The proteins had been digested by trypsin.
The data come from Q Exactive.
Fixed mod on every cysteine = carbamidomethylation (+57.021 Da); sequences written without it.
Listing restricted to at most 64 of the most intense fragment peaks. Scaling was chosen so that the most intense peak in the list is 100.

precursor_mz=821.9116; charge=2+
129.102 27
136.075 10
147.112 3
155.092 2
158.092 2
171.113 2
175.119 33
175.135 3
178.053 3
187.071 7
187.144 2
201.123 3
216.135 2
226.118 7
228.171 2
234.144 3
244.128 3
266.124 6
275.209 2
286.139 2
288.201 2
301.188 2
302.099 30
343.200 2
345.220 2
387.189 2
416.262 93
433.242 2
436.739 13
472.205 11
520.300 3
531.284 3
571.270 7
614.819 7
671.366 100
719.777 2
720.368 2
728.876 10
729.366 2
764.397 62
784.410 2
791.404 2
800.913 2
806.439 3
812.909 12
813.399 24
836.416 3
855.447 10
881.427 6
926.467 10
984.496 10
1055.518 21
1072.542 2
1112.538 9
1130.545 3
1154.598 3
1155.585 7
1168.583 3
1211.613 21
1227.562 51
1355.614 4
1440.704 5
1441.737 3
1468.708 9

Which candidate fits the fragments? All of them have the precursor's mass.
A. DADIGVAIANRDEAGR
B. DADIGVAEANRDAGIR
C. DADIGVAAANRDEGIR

B, that is, DADIGVAEANRDAGIR. b and y ions matched to peaks: 12 for A, 19 for B and 14 for C.

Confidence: 99%
Explained peaks:
158.092 → y1-NH3+
171.113 → IG internal
175.119 → y1+
187.071 → b2+
286.139 → DIG internal
288.201 → y2+
302.099 → b3+
345.220 → y3+
416.262 → y4+
436.739 → y8++
472.205 → b5+
531.284 → y5+
571.270 → b6+
614.819 → y12++
671.366 → y13++
720.368 → y14-NH3++
728.876 → y14++
764.397 → y15++
784.410 → y7-NH3+
812.909 → p-H2O++
813.399 → p-NH3++
855.447 → y8-NH3+
984.496 → y9-NH3+
1055.518 → y10-NH3+
1072.542 → y10+
1112.538 → b11+
1154.598 → y11-NH3+
1211.613 → y12-NH3+
1227.562 → b12+
1355.614 → b14+
1440.704 → a15+
1468.708 → b15+